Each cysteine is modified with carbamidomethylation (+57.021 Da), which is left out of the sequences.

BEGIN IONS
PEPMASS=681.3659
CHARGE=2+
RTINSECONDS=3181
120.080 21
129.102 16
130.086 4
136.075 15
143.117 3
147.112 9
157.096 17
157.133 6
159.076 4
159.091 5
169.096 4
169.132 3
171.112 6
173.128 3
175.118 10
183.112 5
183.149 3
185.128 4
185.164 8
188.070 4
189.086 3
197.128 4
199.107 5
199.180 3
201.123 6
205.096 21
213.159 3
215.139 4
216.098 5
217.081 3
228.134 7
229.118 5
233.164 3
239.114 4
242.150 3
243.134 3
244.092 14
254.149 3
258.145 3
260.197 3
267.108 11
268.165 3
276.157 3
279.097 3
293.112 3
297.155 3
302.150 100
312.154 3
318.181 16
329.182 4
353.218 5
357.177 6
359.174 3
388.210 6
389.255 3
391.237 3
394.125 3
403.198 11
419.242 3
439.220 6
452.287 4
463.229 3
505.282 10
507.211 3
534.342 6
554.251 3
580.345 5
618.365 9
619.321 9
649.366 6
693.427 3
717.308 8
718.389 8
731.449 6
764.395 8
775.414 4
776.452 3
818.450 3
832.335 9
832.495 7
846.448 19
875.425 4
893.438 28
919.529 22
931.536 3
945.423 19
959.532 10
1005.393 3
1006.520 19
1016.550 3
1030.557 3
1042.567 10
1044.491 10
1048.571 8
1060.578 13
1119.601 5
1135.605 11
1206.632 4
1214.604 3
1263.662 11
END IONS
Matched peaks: 205.096 (y1 +W) | 302.150 (y2 +P) | 403.198 (y3 +T) | 267.108 (b2 +HE) | 463.229 (b4 +PV) | 619.321 (b6 +GV) | 718.389 (b7 +V) | 775.414 (b8 +G) | 388.210 (b8^2) | 846.448 (b9 +A) | 959.532 (b10 +I) | 1060.578 (b11 +T) | 1042.567 (b11-H2O) | 239.114 (a2) | 818.450 (a9) | 931.536 (a10) | 228.134 (internal-VGA) | 242.150 (internal-GAI) | 254.149 (internal-PVG) | 353.218 (internal-PVGV) | 452.287 (internal-PVGVV) | 159.091 (imm(W))
Leading candidate: HEPVGVVGAITPW, almost certain
Theoretical neutral mass: 1360.7139 Da | Error: +2.4 ppm | Share of listed intensity explained: 34% | Cleavages seen: 9 of 12 | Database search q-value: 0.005 | Observed mass: 1360.717 Da | Specificity: one end was not made by the enzyme

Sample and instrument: Conditions of this sample: organism: Dichocoenia stokesii; material: coral nubbin (tissue with skeleton). The proteins underwent trypsin digestion. The instrument in this experiment was Orbitrap Fusion Lumos.